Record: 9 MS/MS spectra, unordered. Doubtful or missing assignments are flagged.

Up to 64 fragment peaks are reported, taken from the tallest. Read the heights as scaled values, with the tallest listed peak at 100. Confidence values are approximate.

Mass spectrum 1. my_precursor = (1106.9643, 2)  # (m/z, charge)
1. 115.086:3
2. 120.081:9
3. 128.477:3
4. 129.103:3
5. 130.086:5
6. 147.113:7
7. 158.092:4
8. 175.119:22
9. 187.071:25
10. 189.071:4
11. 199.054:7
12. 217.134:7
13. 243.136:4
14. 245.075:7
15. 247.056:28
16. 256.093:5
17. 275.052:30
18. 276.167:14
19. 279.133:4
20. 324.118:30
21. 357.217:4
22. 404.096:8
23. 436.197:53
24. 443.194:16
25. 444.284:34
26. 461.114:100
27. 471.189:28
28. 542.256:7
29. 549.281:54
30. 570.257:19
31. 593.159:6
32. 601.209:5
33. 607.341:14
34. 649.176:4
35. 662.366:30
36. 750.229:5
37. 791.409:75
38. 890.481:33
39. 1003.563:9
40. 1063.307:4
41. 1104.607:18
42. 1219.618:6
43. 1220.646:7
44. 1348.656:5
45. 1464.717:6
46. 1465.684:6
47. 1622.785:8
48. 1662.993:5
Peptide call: C[Pyro-carbamidomethyl]MEGMGTDEDTLVEILC[Carbamidomethyl]TR (prob. 75%)
Interpreted peaks:
461.114 → b4
791.409 → y6
549.281 → y4
436.197 → y3
890.481 → y7
662.366 → y5
275.052 → b2
247.056 → a2
187.071 → int(EG)
175.119 → y1
1104.607 → y9
276.167 → y2
1003.563 → y8
404.096 → b3
245.075 → int(DE)
750.229 → b7
649.176 → b6
158.092 → y1-NH3
243.136 → int(EI)
189.071 → int(GM)

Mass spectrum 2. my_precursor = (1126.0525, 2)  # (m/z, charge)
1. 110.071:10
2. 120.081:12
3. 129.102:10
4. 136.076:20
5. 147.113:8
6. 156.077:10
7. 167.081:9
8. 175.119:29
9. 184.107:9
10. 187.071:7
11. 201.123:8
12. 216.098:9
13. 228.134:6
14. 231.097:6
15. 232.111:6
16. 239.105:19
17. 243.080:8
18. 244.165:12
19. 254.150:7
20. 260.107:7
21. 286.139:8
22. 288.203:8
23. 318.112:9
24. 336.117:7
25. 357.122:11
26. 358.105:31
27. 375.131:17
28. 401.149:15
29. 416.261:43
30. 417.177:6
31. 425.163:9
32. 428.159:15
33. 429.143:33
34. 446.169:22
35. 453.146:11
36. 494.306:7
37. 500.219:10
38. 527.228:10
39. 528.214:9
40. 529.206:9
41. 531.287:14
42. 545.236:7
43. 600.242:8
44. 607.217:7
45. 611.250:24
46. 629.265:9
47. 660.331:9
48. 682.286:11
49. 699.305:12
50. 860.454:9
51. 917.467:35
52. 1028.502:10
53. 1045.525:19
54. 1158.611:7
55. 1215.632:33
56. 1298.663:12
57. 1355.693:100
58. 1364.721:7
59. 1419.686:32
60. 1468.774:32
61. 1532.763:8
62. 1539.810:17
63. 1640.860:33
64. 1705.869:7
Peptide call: QMDAVTAIGM[Oxidation]GLQGSLEDQLR picked at isotope +2 (prob. 99%)
Mods: oxidation on M10
Calculated monoisotopic mass: 2248.0828 Da
Share of listed intensity explained: 71%
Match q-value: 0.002
Interpreted peaks:
1355.693 → y13-CH4SO
416.261 → y3
917.467 → y8
429.143 → b4-NH3
1640.860 → y16-CH4SO
1215.632 → y11
1419.686 → y13
1468.774 → y14-CH4SO
358.105 → b3-NH3
175.119 → y1
446.169 → b4
1045.525 → y9
1539.810 → y15-CH4SO
375.131 → b3
428.159 → b4-H2O
531.287 → y4
1298.663 → y12-CH4SO
699.305 → b7-H2O
357.122 → b3-H2O
1028.502 → y9-NH3
527.228 → b5-H2O
318.112 → int(MDA)
660.331 → y5
528.214 → b5-NH3
860.454 → y7
629.265 → b6-NH3
201.123 → int(VT)
288.203 → y2
243.080 → b2-NH3
1532.763 → y14
286.139 → int(DAV)
1158.611 → y10
545.236 → b5
260.107 → b2
187.071 → int(DA)
232.111 → a2
417.177 → int(MDAV)

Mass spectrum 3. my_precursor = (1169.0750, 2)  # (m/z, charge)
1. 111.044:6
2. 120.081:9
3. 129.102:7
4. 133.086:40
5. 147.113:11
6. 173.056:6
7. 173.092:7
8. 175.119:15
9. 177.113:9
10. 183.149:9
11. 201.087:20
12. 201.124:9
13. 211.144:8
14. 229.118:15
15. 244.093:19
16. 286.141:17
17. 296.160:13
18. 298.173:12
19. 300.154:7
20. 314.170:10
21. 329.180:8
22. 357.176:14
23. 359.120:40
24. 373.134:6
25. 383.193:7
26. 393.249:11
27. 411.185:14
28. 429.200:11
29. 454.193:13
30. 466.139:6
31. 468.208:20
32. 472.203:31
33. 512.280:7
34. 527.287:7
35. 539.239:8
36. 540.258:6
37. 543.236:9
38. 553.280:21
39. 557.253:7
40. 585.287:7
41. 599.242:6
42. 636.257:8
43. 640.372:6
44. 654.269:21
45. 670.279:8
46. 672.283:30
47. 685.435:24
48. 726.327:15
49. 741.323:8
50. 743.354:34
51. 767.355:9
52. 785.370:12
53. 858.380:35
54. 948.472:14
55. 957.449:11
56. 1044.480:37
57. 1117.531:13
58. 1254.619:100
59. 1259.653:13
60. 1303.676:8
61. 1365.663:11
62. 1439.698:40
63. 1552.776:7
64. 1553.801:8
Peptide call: EALDGADILGQPISVDW[Trp->Kynurenin]C[Carbamidomethyl]FVK (prob. 90%)
Mods: oxidation to kynurenine on W17 and carbamidomethylation on C18
Calculated monoisotopic mass: 2336.1358 Da
Error: -0.2 ppm
Share of listed intensity explained: 68%
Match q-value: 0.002
Interpreted peaks:
1254.619 → y10
359.120 → int(DGAD)
1439.698 → y12
1044.480 → y8
858.380 → y6
743.354 → y5
672.283 → b7
553.280 → y4
654.269 → b7-H2O
468.208 → b5-H2O
201.087 → b2
244.093 → int(DGA)
286.141 → int(LDG)
229.118 → int(LD)
726.327 → y5-NH3
357.176 → int(ALDG)
411.185 → b4-H2O
296.160 → b3-H2O
785.370 → b8
429.200 → b4
957.449 → y7
147.113 → y1
393.249 → y3
314.170 → b3
120.081 → F immonium
183.149 → int(PI-CO)
767.355 → b8-H2O
201.124 → int(IS)
211.144 → int(PI)
557.253 → b6
300.154 → int(ALD)
1552.776 → y13
129.102 → y1-H2O
173.092 → a2
466.139 → int(DW[Trp->Kynurenin]C[Carbamidomethyl])
173.056 → int(DG)

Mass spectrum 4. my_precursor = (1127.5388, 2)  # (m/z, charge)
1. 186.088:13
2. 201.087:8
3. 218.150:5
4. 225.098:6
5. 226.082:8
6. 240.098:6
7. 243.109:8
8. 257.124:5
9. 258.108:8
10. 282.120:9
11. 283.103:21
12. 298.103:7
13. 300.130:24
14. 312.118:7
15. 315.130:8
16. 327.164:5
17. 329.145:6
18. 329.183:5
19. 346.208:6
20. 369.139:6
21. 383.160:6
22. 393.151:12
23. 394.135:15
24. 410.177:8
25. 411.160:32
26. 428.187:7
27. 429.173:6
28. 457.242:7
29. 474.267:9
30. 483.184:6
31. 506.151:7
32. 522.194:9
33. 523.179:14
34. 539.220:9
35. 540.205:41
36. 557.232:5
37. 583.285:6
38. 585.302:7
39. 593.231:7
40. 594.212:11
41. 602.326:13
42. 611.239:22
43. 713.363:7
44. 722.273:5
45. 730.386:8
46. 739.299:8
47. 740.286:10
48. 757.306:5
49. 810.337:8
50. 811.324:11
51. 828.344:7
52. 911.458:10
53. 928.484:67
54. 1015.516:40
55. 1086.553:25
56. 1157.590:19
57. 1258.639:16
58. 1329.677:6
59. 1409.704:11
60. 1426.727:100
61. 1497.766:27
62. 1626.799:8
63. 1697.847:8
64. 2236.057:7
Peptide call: QNGQEAEAPATAASPTQQQQAK (prob. 99%)
Mods: none
Calculated monoisotopic mass: 2253.0622 Da
Error: +0.4 ppm
Share of listed intensity explained: 86%
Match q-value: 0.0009
Interpreted peaks:
1426.727 → y14
928.484 → y8
540.205 → b5-NH3
1015.516 → y9
411.160 → b4-NH3
1497.766 → y15
1086.553 → y10
300.130 → b3
611.239 → b6-NH3
283.103 → b3-NH3
1157.590 → y11
1258.639 → y12
186.088 → int(GQ)
602.326 → y5
1409.704 → y14-NH3
811.324 → b8-NH3
740.286 → b7-NH3
911.458 → y8-NH3
282.120 → b3-H2O
474.267 → y4
539.220 → b5-H2O
1626.799 → y16
258.108 → int(QE)
810.337 → b8-H2O
226.082 → b2-NH3
1697.847 → y17
410.177 → b4-H2O
730.386 → y6
243.109 → b2
201.087 → int(EA)
315.130 → int(GQE)
739.299 → b7-H2O
828.344 → b8
713.363 → y6-NH3
457.242 → y4-NH3
585.302 → y5-NH3
428.187 → b4
429.173 → int(NGQE)
329.145 → int(QEA)
583.285 → int(PTQQQ)
1329.677 → y13
240.098 → int(QE-H2O)
225.098 → b2-H2O
346.208 → y3
327.164 → int(PTQ)
557.232 → b5
757.306 → b7
257.124 → int(QQ)
218.150 → y2
329.183 → y3-NH3

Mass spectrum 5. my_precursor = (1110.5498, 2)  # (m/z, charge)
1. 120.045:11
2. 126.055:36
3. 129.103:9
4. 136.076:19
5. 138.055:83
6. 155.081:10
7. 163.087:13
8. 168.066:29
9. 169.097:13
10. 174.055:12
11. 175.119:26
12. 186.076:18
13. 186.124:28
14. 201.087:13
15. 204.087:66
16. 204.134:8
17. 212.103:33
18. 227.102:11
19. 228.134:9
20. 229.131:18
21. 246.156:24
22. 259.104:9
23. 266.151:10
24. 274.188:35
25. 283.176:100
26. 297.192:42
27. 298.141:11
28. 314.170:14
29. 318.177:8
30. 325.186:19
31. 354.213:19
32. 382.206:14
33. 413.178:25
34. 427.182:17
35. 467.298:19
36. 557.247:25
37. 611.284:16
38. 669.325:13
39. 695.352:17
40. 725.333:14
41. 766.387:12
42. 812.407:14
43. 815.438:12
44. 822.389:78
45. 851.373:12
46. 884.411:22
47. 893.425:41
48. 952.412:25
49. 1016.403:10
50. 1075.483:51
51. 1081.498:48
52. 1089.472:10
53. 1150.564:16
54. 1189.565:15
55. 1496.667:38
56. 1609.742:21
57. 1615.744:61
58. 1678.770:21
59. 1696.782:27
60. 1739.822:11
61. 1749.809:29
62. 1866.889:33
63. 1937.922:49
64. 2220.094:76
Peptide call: GSNINISQM[Oxidation]IAC[Carbamidomethyl]VGQQALNGK picked at isotope +1 (prob. 30%)
Interpreted peaks:
186.124 → y2-H2O
669.325 → b7-NH3
815.438 → y8
129.103 → y1-H2O
259.104 → b3
318.177 → y3
204.134 → y2

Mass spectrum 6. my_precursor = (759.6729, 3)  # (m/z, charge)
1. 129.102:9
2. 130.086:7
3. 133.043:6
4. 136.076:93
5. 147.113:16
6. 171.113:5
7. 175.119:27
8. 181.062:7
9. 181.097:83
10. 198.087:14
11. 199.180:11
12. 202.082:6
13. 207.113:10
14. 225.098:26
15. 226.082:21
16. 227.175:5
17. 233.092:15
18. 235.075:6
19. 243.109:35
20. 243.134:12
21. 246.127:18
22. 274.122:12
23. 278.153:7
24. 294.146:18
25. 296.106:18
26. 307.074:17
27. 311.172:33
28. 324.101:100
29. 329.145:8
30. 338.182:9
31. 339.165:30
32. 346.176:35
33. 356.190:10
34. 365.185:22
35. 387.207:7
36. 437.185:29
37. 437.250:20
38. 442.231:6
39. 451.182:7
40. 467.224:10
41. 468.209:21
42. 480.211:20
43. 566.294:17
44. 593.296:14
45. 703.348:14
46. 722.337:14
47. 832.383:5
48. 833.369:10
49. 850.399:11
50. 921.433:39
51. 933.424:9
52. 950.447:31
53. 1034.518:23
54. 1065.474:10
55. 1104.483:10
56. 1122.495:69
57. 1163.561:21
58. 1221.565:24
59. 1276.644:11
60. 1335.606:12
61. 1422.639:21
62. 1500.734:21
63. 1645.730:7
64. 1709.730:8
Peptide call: YC[Carbamidomethyl]LLGTM[Oxidation]SNVGDW[Trp->Kynurenin]GHEYVR (prob. 85%)
Mods: carbamidomethylation on C2, oxidation on M7 and oxidation to kynurenine on W13
Calculated monoisotopic mass: 2275.9990 Da
Error: -1.0 ppm
Share of listed intensity explained: 46%
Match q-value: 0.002
Interpreted peaks:
324.101 → b2
136.076 → Y immonium
1122.495 → y9
950.447 → y7
437.185 → b3
175.119 → y1
1221.565 → y10
1422.639 → y12
437.250 → y3
246.127 → int(C[Carbamidomethyl]L-CO)
296.106 → a2
566.294 → y4
703.348 → y5
274.122 → int(C[Carbamidomethyl]L)
1335.606 → y11
199.180 → int(LL-CO)
1065.474 → y8
1104.483 → y9-H2O
933.424 → y7-NH3
1709.730 → y15-H2O
387.207 → int(C[Carbamidomethyl]LL)
235.075 → int(M[Oxidation]S)
133.043 → C(cam) immonium
202.082 → int(SN)
171.113 → int(LG)
227.175 → int(LL)

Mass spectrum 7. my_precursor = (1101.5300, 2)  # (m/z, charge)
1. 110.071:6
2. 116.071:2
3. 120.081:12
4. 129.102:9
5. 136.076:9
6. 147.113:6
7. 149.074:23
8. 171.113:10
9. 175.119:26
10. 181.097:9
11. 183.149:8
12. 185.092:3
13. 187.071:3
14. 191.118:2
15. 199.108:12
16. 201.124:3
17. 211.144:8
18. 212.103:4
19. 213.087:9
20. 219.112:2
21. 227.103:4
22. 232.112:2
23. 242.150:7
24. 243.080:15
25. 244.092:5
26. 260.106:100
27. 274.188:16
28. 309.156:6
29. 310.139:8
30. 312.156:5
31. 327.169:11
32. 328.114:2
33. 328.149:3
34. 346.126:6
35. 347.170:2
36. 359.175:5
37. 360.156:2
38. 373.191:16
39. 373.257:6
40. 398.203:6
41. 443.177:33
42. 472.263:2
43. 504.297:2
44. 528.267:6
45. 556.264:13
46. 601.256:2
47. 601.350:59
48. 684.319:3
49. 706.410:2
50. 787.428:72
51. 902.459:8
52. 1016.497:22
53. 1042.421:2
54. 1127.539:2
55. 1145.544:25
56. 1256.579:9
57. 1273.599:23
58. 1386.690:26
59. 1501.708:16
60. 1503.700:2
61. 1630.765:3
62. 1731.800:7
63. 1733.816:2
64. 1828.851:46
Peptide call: MQLPTEDLQENDWPMVVR picked at isotope +1 (prob. 90%)
Mods: none
Calculated monoisotopic mass: 2200.0293 Da
Share of listed intensity explained: 80%
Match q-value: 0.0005
Interpreted peaks:
260.106 → b2
787.428 → y6
601.350 → y5
1828.851 → y15
443.177 → int(PTED)
1386.690 → y11
175.119 → y1
1145.544 → y9
1273.599 → y10
1016.497 → y8
274.188 → y2
1501.708 → y12
373.191 → b3
243.080 → b2-NH3
556.264 → int(PTEDL)
199.108 → int(PT)
171.113 → int(PT-CO)
1256.579 → y10-NH3
181.097 → int(PT-H2O)
310.139 → int(PTE-H2O)
211.144 → int(LP)
902.459 → y7
183.149 → int(LP-CO)
242.150 → int(QL)
1731.800 → y14
373.257 → y3
346.126 → int(TED)
244.092 → int(EN)
328.149 → int(PTE)
684.319 → int(PTEDLQ)
1630.765 → y13
328.114 → int(TED-H2O)
504.297 → y4
232.112 → a2
1127.539 → y9-H2O

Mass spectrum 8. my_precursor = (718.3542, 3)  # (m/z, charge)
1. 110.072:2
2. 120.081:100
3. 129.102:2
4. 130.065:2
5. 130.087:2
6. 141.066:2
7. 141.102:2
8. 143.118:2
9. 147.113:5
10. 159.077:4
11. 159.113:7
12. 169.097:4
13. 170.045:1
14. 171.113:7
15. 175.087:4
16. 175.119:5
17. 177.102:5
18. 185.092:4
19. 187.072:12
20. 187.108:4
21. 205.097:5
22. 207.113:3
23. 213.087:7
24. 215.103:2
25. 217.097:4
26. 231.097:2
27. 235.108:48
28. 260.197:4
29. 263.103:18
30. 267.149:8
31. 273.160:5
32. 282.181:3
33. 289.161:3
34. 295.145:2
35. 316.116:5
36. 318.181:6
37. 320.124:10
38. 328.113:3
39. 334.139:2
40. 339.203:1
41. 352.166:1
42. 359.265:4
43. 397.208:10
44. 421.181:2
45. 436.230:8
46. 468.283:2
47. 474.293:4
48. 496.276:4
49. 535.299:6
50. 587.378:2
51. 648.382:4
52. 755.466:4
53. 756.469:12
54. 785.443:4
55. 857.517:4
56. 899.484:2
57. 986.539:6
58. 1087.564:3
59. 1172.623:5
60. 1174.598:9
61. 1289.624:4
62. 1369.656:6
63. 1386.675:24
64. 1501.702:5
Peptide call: IGFFSVDPDSTSNHLVFNR picked at isotope +1 (prob. 99%)
Mods: none
Calculated monoisotopic mass: 2151.0385 Da
Share of listed intensity explained: 68%
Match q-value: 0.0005
Interpreted peaks:
120.081 → F immonium
235.108 → int(FS)
1386.675 → y12
1174.598 → y10
436.230 → y3
267.149 → int(FF-CO)
213.087 → int(DP)
171.113 → b2
159.113 → int(SV-CO)
535.299 → y4
318.181 → b3
1369.656 → y12-NH3
175.119 → y1
1501.702 → y13
205.097 → int(GF)
177.102 → int(GF-CO)
187.108 → int(SV)
648.382 → y5
217.097 → int(FS-H2O)
785.443 → y6
185.092 → int(DP-CO)
169.097 → int(SV-H2O)
1289.624 → y11
289.161 → y2
207.113 → int(FS-CO)
1087.564 → y9
328.113 → int(DPD)
295.145 → int(FF)
899.484 → y7
110.072 → H immonium
215.103 → int(VD)
143.118 → a2
352.166 → int(GFF)

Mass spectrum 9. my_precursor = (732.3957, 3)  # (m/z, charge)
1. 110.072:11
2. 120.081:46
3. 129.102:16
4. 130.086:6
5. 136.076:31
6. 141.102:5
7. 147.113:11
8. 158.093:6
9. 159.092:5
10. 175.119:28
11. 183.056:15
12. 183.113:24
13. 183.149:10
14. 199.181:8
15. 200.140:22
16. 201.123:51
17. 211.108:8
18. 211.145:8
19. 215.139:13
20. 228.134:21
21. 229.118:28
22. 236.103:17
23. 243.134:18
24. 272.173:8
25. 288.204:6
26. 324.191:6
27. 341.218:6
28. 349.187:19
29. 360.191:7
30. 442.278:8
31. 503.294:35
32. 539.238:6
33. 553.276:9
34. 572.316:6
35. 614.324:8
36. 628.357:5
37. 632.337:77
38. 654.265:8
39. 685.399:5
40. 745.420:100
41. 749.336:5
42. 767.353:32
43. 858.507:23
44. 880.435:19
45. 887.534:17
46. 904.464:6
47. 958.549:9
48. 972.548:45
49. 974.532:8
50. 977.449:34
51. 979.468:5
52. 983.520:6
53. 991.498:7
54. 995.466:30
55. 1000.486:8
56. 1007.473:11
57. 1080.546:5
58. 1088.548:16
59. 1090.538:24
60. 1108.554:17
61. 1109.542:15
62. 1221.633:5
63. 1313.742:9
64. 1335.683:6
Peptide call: EVLC[Carbamidomethyl]QHIDLINIIETNLR picked at isotope +2 (prob. 99%)
Mods: carbamidomethylation on C4
Calculated monoisotopic mass: 2192.1623 Da
Share of listed intensity explained: 65%
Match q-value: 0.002
Interpreted peaks:
745.420 → y6
632.337 → y5
201.123 → a2
972.548 → y8
503.294 → y4
977.449 → b8-H2O
767.353 → b6
995.466 → b8
175.119 → y1
229.118 → b2
1090.538 → b9-H2O
858.507 → y7
200.140 → int(IN-CO)
228.134 → int(IN)
880.435 → b7
243.134 → int(IE)
1108.554 → b9
215.139 → int(IE-CO)
110.072 → H immonium
1313.742 → y11
211.108 → b2-H2O
614.324 → y5-H2O
341.218 → int(LIN)
539.238 → int(LC[Carbamidomethyl]QH)
324.191 → b3-H2O
158.093 → y1-NH3
1335.683 → b11
288.204 → y2
1080.546 → a9
1221.633 → b10
749.336 → b6-H2O

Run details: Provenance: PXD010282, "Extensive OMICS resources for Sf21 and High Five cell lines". Organisms in this study: Spodoptera frugiperda and Trichoplusia ni. Proteins were cut into peptides with trypsin. Charge deconvolution was applied to those fragments whose charge was readable.